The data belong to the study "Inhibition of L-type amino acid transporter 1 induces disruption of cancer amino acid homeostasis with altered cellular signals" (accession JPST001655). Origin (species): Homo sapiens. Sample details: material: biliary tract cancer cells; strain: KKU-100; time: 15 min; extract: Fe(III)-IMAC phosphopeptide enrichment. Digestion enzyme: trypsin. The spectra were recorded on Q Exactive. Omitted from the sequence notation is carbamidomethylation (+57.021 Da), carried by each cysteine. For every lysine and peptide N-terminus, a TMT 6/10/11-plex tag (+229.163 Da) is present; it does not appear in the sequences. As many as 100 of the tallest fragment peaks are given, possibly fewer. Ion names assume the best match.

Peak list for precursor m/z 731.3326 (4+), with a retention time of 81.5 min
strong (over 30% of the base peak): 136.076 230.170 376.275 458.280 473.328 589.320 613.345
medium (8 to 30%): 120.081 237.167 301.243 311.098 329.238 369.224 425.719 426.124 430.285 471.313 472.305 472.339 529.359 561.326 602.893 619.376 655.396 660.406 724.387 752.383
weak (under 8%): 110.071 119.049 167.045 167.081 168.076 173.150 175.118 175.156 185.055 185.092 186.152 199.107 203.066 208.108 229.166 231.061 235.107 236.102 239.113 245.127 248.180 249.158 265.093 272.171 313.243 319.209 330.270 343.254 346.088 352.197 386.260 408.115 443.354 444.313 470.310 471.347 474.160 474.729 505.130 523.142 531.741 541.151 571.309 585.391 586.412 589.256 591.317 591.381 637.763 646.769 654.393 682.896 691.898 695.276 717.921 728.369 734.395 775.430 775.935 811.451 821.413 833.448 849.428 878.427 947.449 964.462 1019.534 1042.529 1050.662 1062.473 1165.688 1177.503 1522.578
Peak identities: 376.275 -> y1 +K; 473.328 -> y2 +P; 237.167 -> y2²⁺; 586.412 -> y3 +L; 472.339 -> y4²⁺ +K; 529.359 -> y5²⁺ +N; 602.893 -> y6²⁺ +F; 660.406 -> y7²⁺ +D; 717.921 -> y8²⁺ +D; 775.430 -> y9²⁺ +D; 329.238 -> b1 +V; 458.280 -> b2 +E; 589.320 -> b3 +M; 752.383 -> b4 +Y; 571.309 -> b3-H2O; 878.427 -> b6-H3PO4; 301.243 -> a1; 430.285 -> a2; 561.326 -> a3; 724.387 -> a4; 203.066 -> DD-CO internal; 231.061 -> DD internal; 346.088 -> DDD internal; 443.354 -> KL-CO internal; 444.313 -> NK-CO internal; 471.347 -> KL internal; 472.305 -> NK internal; 585.391 -> NKL internal; 619.376 -> FNK internal; 120.081 -> F immonium; 136.076 -> Y immonium; 230.170 -> cleaved tag; 775.935 -> y9²⁺ 13C
Rank 1: VEMYS[+79.9663]GS[+79.9663]DDDDDFNKLPK (prob. 99%)
Molecular formula: C112[13C]12H193N24[15N]3O47P2S | Theoretical neutral mass: 2921.3052 Da | Mass error: -1.3 ppm | Share of listed intensity explained: 68% | Bond coverage: 13 of 17 | Protein: Eukaryotic translation initiation factor 5B (EIF5B, O60841) | Location: 131-148 | Taxon: Homo sapiens | Residues whose order the peaks leave open: S5-D9